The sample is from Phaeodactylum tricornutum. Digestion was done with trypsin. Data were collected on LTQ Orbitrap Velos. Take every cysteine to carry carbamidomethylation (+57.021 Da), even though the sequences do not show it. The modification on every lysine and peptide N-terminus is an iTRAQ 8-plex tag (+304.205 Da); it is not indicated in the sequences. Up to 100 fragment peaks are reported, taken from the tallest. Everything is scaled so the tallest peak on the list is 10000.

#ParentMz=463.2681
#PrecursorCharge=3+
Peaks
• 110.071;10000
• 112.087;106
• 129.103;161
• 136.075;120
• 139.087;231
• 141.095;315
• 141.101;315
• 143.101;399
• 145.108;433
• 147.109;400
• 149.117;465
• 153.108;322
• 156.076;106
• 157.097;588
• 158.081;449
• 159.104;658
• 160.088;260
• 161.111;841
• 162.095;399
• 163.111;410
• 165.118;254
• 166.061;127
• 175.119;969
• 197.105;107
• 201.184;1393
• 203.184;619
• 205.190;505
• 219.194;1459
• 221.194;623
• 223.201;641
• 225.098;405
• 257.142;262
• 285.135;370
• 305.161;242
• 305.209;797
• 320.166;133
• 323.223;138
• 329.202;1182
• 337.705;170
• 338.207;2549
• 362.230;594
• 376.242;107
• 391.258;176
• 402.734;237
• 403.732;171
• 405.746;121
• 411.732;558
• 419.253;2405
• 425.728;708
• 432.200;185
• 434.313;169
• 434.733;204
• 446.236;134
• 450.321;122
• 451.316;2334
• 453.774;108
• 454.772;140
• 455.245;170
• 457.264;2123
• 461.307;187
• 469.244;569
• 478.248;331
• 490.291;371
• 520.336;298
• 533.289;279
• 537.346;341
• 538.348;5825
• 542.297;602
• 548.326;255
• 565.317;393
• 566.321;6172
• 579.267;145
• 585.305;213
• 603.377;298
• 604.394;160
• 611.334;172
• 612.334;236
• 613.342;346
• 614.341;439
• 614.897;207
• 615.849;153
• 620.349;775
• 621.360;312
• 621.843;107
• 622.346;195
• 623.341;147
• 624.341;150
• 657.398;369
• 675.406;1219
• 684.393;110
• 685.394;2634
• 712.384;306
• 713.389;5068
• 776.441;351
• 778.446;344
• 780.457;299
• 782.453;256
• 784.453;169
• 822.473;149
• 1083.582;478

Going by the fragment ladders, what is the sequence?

Since the precursor at m/z 463.2681 has charge 3+, its neutral mass is 1386.782 Da.

y ladder (C-terminus first), start = water + proton (19.018):
y1 451.316: +432.298 = K(+304.21)
y2 538.348: +87.032 = S
y3 675.406: +137.058 = H
y4 822.473: +147.067 = F
Difference between MH+ and the last y ion: 565.32 = a gap consistent with F + N, after taking off the terminal +304.21

From a start of one proton (1.007), the b ions read from the N-terminal end:
b1 362.230: +361.223 = G with the terminal +304.21
b2 419.253: +57.023 = G
b3 566.321: +147.068 = F
b4 713.389: +147.068 = F
What remains between the final b ion and the whole peptide (MH+, less water)? 656.39 = unidentified residues

The sequence assigned to this spectrum is GGFFHSK, and its computed mass is 1386.787 Da.

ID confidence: confident
Ion assignments: 451.32 y1, 538.35 y2, 675.41 y3, 338.21 y3^2, 822.47 y4, 362.23 b1, 419.25 b2, 566.32 b3, 713.39 b4, 425.73 b5^2, 469.24 b6^2, 520.34 y2-H2O, 657.40 y3-H2O, 329.20 y3-H2O^2, 402.73 y4-H2O^2, 391.26 a2, 685.39 a4, 457.26 parent-H2O^3, 225.10 internal HS, 285.14 internal FH, 432.20 internal FFH, 110.07 imm. H, 305.21 cleaved tag